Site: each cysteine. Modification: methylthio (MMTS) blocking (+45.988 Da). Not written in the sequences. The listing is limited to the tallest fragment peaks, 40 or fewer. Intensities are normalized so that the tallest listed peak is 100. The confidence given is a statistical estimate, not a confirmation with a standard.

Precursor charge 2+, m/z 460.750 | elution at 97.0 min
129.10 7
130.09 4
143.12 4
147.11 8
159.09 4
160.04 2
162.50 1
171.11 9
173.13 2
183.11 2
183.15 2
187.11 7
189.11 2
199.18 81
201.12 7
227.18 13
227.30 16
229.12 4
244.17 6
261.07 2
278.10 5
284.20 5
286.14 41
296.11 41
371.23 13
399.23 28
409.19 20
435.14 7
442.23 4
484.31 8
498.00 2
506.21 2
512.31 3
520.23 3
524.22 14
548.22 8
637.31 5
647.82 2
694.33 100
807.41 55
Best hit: ILGLDICK
ID confidence: 0.99
Calculated mass: 919.4871 Da | Explained intensity: 85% | Bond coverage: 7 of 7 | Neutral mass: 919.485 Da | Residues whose order the peaks leave open: none
Matched peaks: 129.10 [y(1)-H2O]; 130.09 [y(1)-NH3]; 143.12 [internal LG-CO]; 147.11 [y(1)]; 171.11 [internal LG]; 199.18 [a(2)]; 201.12 [internal LD-CO]; 227.18 [b(2)]; 229.12 [internal LD]; 278.10 [y(2)-H2O]; 284.20 [b(3)]; 286.14 [internal GLD]; 296.11 [y(2)]; 399.23 [internal LGLD]; 409.19 [y(3)]; 484.31 [a(5)]; 506.21 [y(4)-H2O]; 512.31 [b(5)]; 524.22 [y(4)]; 637.31 [y(5)]; 694.33 [y(6)]; 807.41 [y(7)]

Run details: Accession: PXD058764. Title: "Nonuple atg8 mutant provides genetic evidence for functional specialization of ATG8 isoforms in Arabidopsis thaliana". Taxonomy: Arabidopsis thaliana. Experimental condition: strain: Col-0; material: seedlings, 7-day-old; extract: streptavidin pull-down of biotinylated proteins, on-bead trypsin digest. Protein digestion was performed with trypsin. Mass spectrometer: Orbitrap Exploris 480. Fragmentation method: HCD.